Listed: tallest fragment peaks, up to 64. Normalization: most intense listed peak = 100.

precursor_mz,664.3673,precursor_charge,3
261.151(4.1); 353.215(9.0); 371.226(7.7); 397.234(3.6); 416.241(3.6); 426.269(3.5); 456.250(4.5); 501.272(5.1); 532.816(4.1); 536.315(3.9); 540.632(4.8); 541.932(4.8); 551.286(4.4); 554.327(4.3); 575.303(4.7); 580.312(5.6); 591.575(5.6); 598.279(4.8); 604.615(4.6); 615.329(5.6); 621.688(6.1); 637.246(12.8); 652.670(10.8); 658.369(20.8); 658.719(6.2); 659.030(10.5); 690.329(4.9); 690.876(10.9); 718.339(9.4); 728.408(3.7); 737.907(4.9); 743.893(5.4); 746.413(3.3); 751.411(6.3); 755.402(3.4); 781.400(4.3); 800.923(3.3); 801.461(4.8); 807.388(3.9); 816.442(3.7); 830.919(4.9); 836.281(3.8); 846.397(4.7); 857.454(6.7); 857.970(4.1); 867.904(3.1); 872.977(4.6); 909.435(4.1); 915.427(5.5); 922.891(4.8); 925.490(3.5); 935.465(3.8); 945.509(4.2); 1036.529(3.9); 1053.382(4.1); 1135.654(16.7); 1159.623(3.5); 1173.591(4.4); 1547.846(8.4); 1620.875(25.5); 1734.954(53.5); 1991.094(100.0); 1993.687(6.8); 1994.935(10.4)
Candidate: EKLEIQDAHIQQIAINK
Estimated probability: 0.90
Modified residues: none; Calculated mass: 1990.0847 Da; Precursor error: -2.3 ppm; Matched intensity: 41%; Source protein: Cilia- and flagella- associated protein 210 (Cfap210, A0JLY1); Protein positions: 421-437; Order not fixed by the main ion series: E1-L3, I5-D7, H9-I15, N16-K17
Fragment ions:
261.151 y2
532.816 y9^2
1135.654 y10
746.413 y13^2
1620.875 y14
371.226 b3
737.907 y13-NH3^2
353.215 b3-H2O
1159.623 b10-H2O
580.312 b10-H2O^2
800.923 b14-NH3^2
857.454 b15-NH3^2
658.369 p-H2O^3
1991.094 p
426.269 int(QIAI)

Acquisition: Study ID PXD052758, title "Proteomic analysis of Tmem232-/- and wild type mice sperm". The sample was sourced from Mus musculus. Sample conditions: material: sperm from caudal epididymis; time: 8 weeks old; multiplexed genotypes: Tmem232 knockout and wild type. The proteins were cleaved with trypsin. Data were collected on timsTOF Pro. These are deconvoluted peaks, so an ion of higher charge, the precursor included, can appear at its 1+ m/z.